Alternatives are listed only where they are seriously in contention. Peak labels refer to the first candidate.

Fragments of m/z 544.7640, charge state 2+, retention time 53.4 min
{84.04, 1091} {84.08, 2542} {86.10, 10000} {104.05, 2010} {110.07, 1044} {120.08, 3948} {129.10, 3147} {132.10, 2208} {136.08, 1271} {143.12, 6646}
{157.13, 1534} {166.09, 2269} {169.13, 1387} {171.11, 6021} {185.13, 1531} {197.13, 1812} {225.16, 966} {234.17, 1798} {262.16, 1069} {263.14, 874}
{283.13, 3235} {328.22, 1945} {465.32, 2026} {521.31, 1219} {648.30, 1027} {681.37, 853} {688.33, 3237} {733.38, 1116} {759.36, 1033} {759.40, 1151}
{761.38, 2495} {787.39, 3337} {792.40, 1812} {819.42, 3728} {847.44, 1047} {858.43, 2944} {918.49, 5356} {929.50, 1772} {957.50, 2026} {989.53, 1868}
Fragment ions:
166.09	y(1)
185.13	b(2)
792.40	b(7)
157.13	a(2)
84.04	imm(Q-NH3)
86.10	imm(L/I)
104.05	imm(M)
110.07	imm(H)
120.08	imm(F)
Putative peptide: IAIDHNQMF
Match confidence: 90%
Close rivals: -
Theoretical neutral mass: 1087.5121 Da | Precursor mass error: +1.3 ppm | Bond coverage: 3 of 8 | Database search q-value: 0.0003 | From protein: Endoplasmic reticulum-Golgi intermediate compartment protein 2 (ERGIC2, Q96RQ1) | Residues: 239-247 | Taxon: Homo sapiens | Measured neutral mass: 1087.513 Da | Residues the ladder does not order: I1-A2, I3-Q7

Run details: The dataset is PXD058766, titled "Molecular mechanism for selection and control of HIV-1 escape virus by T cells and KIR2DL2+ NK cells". The study's record names Homo sapiens and Human immunodeficiency virus 1. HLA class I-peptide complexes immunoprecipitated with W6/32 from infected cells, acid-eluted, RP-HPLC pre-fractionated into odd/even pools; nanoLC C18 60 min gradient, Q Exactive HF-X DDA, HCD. Sample conditions: strain: CD4.221-C*12:02; material: B lymphoblastoid cells; treatment: HIV-1 NL4-3 PolV472A infection; genotype: virus Pol V472A mutant; time: 3 days post infection; extract: HLA class I peptides (W6/32 immunoprecipitation); fraction: even fraction pool. The peptides under study were measured in the absence of a protease digestion step.